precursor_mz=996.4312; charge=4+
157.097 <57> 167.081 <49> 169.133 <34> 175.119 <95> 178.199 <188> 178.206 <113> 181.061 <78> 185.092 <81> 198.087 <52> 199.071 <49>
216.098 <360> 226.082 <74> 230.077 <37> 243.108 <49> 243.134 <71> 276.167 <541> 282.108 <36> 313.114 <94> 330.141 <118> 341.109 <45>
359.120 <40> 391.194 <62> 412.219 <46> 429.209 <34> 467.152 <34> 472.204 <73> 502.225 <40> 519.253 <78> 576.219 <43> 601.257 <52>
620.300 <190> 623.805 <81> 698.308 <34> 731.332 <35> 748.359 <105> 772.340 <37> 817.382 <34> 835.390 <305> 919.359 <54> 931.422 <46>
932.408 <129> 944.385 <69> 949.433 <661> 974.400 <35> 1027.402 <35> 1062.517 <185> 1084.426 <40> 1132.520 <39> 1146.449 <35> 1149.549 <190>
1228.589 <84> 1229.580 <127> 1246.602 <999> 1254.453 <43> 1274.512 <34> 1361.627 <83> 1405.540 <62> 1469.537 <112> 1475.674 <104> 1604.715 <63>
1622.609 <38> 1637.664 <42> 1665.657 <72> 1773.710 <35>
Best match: SQNTNM(+15.99)SDSGC(+57.02)RDPVGDSQNVLENDPSINSQTQDTR [very high, 99%]
Elemental formula: C153H248N52O69S2; Calculated mass: 3981.6937 Da; Intensity explained: 85%; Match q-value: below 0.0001; Protein match: Torsin-1A-interacting protein 2 (Tor1aip2, Q8BYU6); Location: 7-42; Taxon: Mus musculus
Annotated peaks: {"y1": 175.119, "y2": 276.167, "y3": 391.194, "y4": 519.253, "y5": 620.300, "y6": 748.359, "y7": 835.390, "y8": 949.433, "y9": 1062.517, "y10": 1149.549, "y11": 1246.602, "y11++": 623.805, "y12": 1361.627, "y13": 1475.674, "y14": 1604.715, "b2": 216.098, "b3": 330.141, "b13": 1469.537, "b15": 1665.657, "b17++": 919.359, "y4-NH3": 502.225, "y6-NH3": 731.332, "y7-H2O": 817.382, "y8-H2O": 931.422, "y8-NH3": 932.408, "y10-NH3": 1132.520, "y11-H2O": 1228.589, "y11-NH3": 1229.580, "b2-H2O": 198.087, "b2-NH3": 199.071, "b3-NH3": 313.114, "b13-CH4SO": 1405.540, "b17-CH4SO": 1773.710, "a15": 1637.664, "int VG": 157.097, "int PS-H2O": 167.081, "int PS": 185.092, "int ND": 230.077, "int QN": 243.108, "int LE": 243.134, "int END-H2O": 341.109, "int END": 359.120, "int PSIN": 412.219, "int SQNV": 429.209, "int LEND": 472.204}

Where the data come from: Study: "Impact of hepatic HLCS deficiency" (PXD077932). Sample from Mus musculus. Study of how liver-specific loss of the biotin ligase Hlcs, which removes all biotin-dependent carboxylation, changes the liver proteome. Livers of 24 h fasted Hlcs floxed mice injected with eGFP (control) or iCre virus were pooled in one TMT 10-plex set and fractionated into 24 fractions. Sample details: run type: fraction series; material: liver; genotype: Hlcs floxed; time: 24 h fasted; tmt mix: eGFP-injected control and iCre-injected Hlcs liver knockout; fraction: 12. The protein sample was treated with trypsin for digestion. Tandem mass spectra were obtained on Orbitrap Fusion Lumos by means of HCD fragmentation.